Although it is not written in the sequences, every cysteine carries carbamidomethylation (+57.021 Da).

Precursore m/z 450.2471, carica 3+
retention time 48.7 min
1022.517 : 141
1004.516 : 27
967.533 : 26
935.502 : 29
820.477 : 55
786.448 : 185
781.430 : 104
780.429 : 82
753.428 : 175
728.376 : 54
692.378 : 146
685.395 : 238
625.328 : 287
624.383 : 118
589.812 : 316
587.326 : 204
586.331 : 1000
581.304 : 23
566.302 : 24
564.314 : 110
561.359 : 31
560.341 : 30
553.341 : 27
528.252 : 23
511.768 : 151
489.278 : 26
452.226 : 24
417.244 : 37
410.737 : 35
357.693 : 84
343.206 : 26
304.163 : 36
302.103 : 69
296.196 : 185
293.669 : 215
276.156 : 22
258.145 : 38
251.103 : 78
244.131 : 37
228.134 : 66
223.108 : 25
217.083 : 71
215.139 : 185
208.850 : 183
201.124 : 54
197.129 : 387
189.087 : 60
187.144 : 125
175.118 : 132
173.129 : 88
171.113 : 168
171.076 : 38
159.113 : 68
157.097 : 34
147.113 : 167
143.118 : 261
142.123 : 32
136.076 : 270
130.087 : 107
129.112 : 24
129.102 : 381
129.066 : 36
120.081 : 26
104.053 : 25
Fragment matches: {"y10^2": 589.812, "y11^2": 625.328, "a2": 143.118, "b2": 171.113, "y8^2": 511.768, "y5": 692.378, "y8": 1022.517, "y1": 175.118, "y4": 564.314, "b3": 228.134, "y6": 820.477, "int(GVS)": 244.131, "y3": 417.244, "y2": 304.163, "y6^2": 410.737, "y7": 935.502, "y8-H2O": 1004.516, "imm(F)": 120.081, "imm(R)": 129.112, "y10-NH3^2": 581.304}
Likeliest peptide: VAGVSDKQFIER - 0.99
Modifications: none | Elemental formula: C59H97N17O19 | Matched intensity: 28% | Backbone bonds with an ion: 11 of 11 | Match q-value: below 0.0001 | Protein match: Lipid II isoglutaminyl synthase (glutamine-hydrolyzing) subunit MurT (murT, A0A3S6QPL6) | Protein positions: 393-404 | Precursor neutral mass: 1347.719 Da | Order taken from the database: none
Likely interfering peptide: ITVPNTVR, charge 2, m/z 450.27; its peaks: b2 215.139, y4 489.278, y5 586.331, y6 685.395, y7 786.448

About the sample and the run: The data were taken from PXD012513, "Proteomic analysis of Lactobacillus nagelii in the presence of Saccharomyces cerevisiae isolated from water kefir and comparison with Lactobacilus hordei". Experimental condition: organism: Liquorilactobacillus hordei; strain: TMW 1.1822; material: whole culture cells; treatment: none (single culture); time: 10 hour; medium: water kefir medium. The peptides result from digestion with trypsin. MS instrument: Q Exactive HF | fragmentation: HCD.